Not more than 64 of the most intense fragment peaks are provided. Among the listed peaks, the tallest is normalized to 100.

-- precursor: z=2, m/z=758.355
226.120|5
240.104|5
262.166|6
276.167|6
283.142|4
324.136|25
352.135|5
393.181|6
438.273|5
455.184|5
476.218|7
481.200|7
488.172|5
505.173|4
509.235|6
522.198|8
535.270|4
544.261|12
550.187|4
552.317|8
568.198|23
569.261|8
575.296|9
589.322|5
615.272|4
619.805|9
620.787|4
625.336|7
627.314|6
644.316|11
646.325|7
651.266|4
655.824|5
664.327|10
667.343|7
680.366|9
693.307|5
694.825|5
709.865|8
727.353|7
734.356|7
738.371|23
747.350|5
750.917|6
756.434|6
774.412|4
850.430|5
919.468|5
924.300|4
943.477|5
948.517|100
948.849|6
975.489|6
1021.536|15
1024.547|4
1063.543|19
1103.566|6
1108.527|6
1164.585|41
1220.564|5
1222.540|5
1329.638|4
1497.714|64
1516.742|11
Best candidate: [Carbamidomethyl]-MYTDPIADYLTR (50%); else M[Carbamidomethyl]YTDPIADYLTR (40%)
The doubt is over which residue is modified.
Protein: Small ribosomal subunit protein uS8 (rpsH, A5FN07)
Protein positions: 1-12
Annotated peaks (top candidate):
mz,ion
276.167,y2 +TR
552.317,y4 +YL
667.343,y5 +D
738.371,y6 +A
948.517,y8 +PI
1063.543,y9 +D
1164.585,y10 +T
664.327,y11^2+ +Y
352.135,b2 +[Carbamidomethyl]-MY
568.198,b4 +TD
655.824,y11-NH3^2+
550.187,b4-H2O
1222.540,b10-H2O
324.136,a2

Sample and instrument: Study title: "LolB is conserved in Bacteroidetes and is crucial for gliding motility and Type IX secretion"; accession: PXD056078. The sample material stems from Flavobacterium johnsoniae. Digestion: trypsin. Instrument of acquisition: timsTOF Pro.